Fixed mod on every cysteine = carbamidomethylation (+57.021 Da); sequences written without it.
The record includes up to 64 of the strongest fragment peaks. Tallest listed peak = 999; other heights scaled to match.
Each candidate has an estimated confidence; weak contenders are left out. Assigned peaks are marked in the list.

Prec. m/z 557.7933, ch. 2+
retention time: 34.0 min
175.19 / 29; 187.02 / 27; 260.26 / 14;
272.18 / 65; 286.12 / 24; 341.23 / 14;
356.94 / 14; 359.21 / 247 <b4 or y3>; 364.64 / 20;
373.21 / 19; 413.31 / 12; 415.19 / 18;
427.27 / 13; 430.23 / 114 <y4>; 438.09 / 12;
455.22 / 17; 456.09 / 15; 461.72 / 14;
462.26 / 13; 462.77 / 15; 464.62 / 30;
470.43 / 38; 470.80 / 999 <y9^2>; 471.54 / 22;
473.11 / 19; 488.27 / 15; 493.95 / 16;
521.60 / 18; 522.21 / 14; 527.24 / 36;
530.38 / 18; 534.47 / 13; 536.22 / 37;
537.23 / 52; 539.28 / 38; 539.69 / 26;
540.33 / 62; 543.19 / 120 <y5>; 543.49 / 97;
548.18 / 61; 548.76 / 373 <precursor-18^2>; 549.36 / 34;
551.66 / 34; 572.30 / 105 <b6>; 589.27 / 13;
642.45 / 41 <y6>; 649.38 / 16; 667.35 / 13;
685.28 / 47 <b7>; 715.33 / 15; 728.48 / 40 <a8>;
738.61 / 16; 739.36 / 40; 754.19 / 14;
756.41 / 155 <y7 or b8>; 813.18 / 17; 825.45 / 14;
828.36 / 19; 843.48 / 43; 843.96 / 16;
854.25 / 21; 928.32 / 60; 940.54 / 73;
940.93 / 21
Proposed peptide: SSPSNVIASPR
Assignment confidence: almost certain, 99%
Alternatives: none in contention
Modifications: none; Calculated monoisotopic mass: 1113.5778 Da; Precursor error: -5.2 ppm; Explained intensity: 61%; Bond coverage: 4 of 10; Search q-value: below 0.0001; Protein: PH domain-containing protein (AB1Y20_012055, A0AB34IN20); Measured neutral mass: 1113.572 Da; Order not shown by the fragments: P3-N5, A8-R11

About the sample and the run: The sample is from Prymnesium parvum. Conditions of this sample: strain: 12B1; material: lyophilized cell pellet; extract: tryptic peptides (urea/SDS lysate). The enzyme used for digestion was trypsin. The peptide ions were fragmented by CID; the mass spectrometer was Orbitrap Fusion. The fragment scans are low resolution (about ±0.5 m/z).